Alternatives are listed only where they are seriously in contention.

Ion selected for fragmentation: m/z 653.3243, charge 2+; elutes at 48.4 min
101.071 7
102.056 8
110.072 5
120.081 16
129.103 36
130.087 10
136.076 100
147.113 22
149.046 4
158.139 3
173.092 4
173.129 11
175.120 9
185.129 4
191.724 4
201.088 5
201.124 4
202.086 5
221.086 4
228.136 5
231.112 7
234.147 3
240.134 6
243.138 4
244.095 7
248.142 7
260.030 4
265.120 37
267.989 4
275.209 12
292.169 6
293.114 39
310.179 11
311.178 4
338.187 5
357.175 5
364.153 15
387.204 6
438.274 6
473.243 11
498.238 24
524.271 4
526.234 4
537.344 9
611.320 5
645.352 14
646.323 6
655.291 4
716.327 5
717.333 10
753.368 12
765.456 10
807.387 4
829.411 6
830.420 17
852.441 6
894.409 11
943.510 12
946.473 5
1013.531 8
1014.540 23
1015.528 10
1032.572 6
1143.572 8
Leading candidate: YEALLNEYYK
Confidence: firm, 99%
Other candidates: none
Chemical formula: C62H88N12O19
Theoretical neutral mass: 1304.6289 Da
Precursor mass error: +4.0 ppm
Share of listed intensity explained: 47%
Bonds covered: 7 of 9
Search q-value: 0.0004
Species: Saccharomyces cerevisiae
Observed mass: 1304.634 Da
Interpreted peaks:
102.06	imm. E
129.10	y1-H2O+
130.09	y1-NH3+
136.08	imm. Y
147.11	y1+
265.12	a2+
292.17	y2-H2O+
293.11	b2+
310.18	y2+
357.18	internal-LNE
364.15	b3+
473.24	y3+
716.33	y5+
829.41	y6+
1013.53	y8+

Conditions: Taxonomy: Saccharomyces cerevisiae. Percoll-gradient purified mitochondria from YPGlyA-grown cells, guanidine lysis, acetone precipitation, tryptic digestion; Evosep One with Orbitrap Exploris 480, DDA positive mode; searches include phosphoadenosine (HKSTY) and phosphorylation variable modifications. The sample: material: mitochondria; genotype: wild type; method: Orbitrap Exploris 480, DDA positive mode. The proteins were cleaved with trypsin. These are HCD spectra.